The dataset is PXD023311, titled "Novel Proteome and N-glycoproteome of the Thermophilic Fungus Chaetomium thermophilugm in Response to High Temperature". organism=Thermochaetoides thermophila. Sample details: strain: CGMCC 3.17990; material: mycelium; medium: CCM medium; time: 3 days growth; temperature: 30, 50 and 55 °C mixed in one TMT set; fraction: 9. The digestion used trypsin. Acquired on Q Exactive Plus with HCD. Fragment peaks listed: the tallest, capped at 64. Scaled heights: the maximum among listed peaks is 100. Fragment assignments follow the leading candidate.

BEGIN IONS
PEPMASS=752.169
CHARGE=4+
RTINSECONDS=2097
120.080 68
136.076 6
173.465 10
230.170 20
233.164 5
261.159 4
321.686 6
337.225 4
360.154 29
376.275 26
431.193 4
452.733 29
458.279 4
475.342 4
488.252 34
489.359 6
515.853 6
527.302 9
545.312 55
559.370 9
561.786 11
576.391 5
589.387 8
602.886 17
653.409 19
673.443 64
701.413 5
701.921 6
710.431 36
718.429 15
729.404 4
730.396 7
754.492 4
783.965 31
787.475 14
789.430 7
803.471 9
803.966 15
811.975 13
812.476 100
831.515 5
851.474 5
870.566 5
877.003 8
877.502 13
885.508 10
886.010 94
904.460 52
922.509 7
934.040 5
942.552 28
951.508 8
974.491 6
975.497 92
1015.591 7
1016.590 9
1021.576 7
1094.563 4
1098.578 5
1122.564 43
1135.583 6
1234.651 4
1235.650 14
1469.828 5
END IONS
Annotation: 812.476 -> y11^2+, 886.010 -> y12^2+, 975.497 -> b7, 120.080 -> immonium F, 673.443 -> y4, 545.312 -> b3, 904.460 -> b6, 1122.564 -> b8, 710.431 -> y9^2+, 783.965 -> y10^2+, 360.154 -> int(PFD), 942.552 -> y13^2+, 376.275 -> y1, 230.170 -> intact tag, 653.409 -> y8^2+, 602.886 -> y7^2+, 803.966 -> y11-NH3^2+, 1235.650 -> b9, 877.502 -> y12-NH3^2+, 559.370 -> y6^2+, 527.302 -> b3-H2O, 803.471 -> y11-H2O^2+, 877.003 -> y12-H2O^2+, 789.430 -> b5, 701.921 -> y9-NH3^2+, 515.853 -> y5^2+, 489.359 -> y2, 576.391 -> y3, 233.164 -> int(FL-CO), 934.040 -> y13-NH3^2+, 261.159 -> int(FL), 458.279 -> b2, 1094.563 -> a8, 431.193 -> int(PFDA), 337.225 -> y4^2+
Interpretation: (+229.16)-DISPFDAFLFGFNTSSK(+229.16)PSLK(+229.16), 99%
Calculated monoisotopic mass: 3004.6518 Da
Explained intensity: 78%
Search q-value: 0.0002
Protein: Isoamyl alcohol oxidase-like protein (CTHT_0064240, G0SEM1)
Protein positions: 48-68
Species: Chaetomium thermophilum
Neutral mass: 3004.647 Da
Residues the ladder does not order: D1-I2, P4-F5